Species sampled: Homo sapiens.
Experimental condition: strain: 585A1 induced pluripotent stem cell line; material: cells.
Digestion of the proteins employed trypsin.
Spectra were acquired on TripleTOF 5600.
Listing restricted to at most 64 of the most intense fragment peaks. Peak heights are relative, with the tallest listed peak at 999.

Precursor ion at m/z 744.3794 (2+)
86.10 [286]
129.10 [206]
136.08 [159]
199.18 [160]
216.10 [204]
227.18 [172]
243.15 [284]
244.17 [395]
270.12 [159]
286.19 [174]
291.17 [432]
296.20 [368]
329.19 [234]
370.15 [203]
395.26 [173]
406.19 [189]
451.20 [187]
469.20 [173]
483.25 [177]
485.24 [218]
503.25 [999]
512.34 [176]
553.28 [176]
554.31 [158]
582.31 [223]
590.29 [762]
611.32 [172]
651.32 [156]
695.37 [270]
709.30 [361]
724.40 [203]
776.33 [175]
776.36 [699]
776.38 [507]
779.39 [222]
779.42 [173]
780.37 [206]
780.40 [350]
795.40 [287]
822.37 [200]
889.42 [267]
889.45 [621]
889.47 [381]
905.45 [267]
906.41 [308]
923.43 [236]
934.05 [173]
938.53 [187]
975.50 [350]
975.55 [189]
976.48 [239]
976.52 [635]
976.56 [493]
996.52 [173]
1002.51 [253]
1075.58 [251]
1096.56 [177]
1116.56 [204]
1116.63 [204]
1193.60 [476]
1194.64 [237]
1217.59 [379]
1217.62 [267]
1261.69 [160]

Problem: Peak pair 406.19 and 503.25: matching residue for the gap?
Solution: Gap of 97.06 observed, consistent with residue mass 97.05 for proline (P).

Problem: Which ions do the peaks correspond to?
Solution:
y3 +GSK: 291.17
y4 +D: 406.19
y5 +P: 503.25
y6 +S: 590.29
y7 +W: 776.36
y8 +L: 889.45
y9 +L: 1002.51
y10 +N: 1116.56
y11 +T: 1217.62
y1-H2O: 129.10
y5-H2O: 485.24
b6-NH3: 469.20
b8-NH3: 695.37
immonium L/I: 86.10

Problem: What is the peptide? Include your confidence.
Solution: {"GGGVTNLLWSPDGSK": 0.99}